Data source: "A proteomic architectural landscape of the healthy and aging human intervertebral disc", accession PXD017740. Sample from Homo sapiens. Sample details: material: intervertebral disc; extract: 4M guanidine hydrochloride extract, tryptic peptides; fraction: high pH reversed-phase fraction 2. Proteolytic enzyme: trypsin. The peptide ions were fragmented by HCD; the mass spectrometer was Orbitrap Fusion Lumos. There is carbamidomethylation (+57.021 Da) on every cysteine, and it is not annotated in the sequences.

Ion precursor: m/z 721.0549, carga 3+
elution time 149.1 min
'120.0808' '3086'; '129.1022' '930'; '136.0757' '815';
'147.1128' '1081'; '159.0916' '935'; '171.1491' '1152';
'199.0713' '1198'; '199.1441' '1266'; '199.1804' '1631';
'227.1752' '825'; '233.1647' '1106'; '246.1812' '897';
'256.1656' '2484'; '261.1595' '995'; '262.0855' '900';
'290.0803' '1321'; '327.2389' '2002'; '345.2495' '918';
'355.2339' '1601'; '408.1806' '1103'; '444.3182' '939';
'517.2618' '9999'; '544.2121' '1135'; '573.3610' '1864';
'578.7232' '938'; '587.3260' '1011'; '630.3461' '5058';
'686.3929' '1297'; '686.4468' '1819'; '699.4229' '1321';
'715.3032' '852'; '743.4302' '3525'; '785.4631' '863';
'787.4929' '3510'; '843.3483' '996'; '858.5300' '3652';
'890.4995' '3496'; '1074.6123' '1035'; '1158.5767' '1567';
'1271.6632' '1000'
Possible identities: {"VVGVPYQGN[+0.9840]ATALFILPSEGK": "likely", "VVGVPYQ[+0.9840]GNATALFILPSEGK": "unlikely"}
The doubt is over which residue is modified.
Protein: Plasma serine protease inhibitor (SERPINA5, P05154)
Taxon: Homo sapiens
Matched peaks for the leading candidate:
'120.0808' '3086' <immonium F>; '129.1022' '930' <y1-H2O+>; '136.0757' '815' <immonium Y>;
'147.1128' '1081' <y1+>; '159.0916' '935' <unknown>; '171.1491' '1152' <a2+>;
'199.0713' '1198' <unknown>; '199.1441' '1266' <b2+>; '199.1804' '1631' <int IL-CO>;
'227.1752' '825' <int IL>; '233.1647' '1106' <int LF-CO>; '246.1812' '897' <unknown>;
'256.1656' '2484' <b3+>; '261.1595' '995' <int LF>; '262.0855' '900' <unknown>;
'290.0803' '1321' <unknown>; '327.2389' '2002' <a4+>; '345.2495' '918' <unknown>;
'355.2339' '1601' <b4+>; '408.1806' '1103' <unknown>; '444.3182' '939' <unknown>;
'517.2618' '9999' <y5+>; '544.2121' '1135' <unknown>; '573.3610' '1864' <unknown>;
'578.7232' '938' <unknown>; '587.3260' '1011' <unknown>; '630.3461' '5058' <y6+>;
'686.3929' '1297' <unknown>; '686.4468' '1819' <unknown>; '699.4229' '1321' <unknown>;
'715.3032' '852' <unknown>; '743.4302' '3525' <y7+>; '785.4631' '863' <unknown>;
'787.4929' '3510' <unknown>; '843.3483' '996' <unknown>; '858.5300' '3652' <unknown>;
'890.4995' '3496' <y8+>; '1074.6123' '1035' <y10+>; '1158.5767' '1567' <b12+>;
'1271.6632' '1000' <b13+>